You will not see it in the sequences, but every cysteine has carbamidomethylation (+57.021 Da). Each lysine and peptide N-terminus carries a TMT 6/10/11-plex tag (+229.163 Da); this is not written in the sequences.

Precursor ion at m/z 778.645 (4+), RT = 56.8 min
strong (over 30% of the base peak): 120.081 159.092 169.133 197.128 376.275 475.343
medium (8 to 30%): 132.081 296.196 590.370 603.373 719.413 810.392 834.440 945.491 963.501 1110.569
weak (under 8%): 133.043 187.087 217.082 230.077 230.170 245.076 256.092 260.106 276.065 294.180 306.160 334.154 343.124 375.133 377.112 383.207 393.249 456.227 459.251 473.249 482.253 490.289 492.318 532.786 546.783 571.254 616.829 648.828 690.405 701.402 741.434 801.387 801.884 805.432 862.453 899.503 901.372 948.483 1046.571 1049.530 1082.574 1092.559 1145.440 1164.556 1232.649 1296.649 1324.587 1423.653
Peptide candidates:
1. M(+15.99)LLSDGTFWPVPVVCDTNDEDVK: almost certain
Modifications: oxidation on M1; Elemental formula: C132[13C]8H217N29[15N]2O44S2; Calculated mass: 3110.5346 Da; Cleavages seen: 19 of 22; Protein: sulfate adenylyltransferase (sat, A0A6P1ZKR7); Species: Oceanidesulfovibrio marinus; Neutral mass: 3110.551 Da; Order taken from the database: M1-L2, P10-V11, P12-V13
Matched peaks:
  159.092 immonium W
  376.275 y1
  120.081 immonium F
  197.128 internal PV
  169.133 internal PV-28
  475.343 y2
  590.370 y3
  1110.569 b8
  296.196 internal VPV
  810.392 y12^2
  963.501 b7
  719.413 y4
  945.491 b7-18
  834.440 y5
  603.373 b3
  393.249 internal PVPV
  383.207 internal WPV
  571.254 internal PVVCD
  1324.587 y9
  1296.649 b9
  1046.571 b8-64
  1092.559 b8-18
  805.432 b5
  230.170 intact tag
  948.483 y6
  456.227 internal PVVC
  492.318 internal PVPVV
  801.884 y12-17^2
  899.503 b7-64
  1164.556 y8
  490.289 b2
  334.154 internal FW
  1049.530 y7
  276.065 internal CD
  260.106 internal VC
  1423.653 y10
  741.434 b5-64
  701.402 y4-18
  294.180 internal PVP
  375.133 internal VCD
  862.453 b6
  690.405 b4
  245.076 internal DE
  801.387 y12-18^2
  217.082 internal DT
  133.043 immonium C(cam)
  1232.649 b9-64
  1082.574 a8
  230.077 internal ND
  306.160 internal FW-28
  377.112 internal CDT

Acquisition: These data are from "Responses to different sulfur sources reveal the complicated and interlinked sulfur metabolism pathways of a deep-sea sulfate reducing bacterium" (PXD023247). The origin of the sample is Oceanidesulfovibrio marinus. The sample: run type: fraction series; strain: CS1; material: cells. Digestion was done with trypsin. Tandem mass spectra were obtained on Q Exactive Plus by means of HCD fragmentation.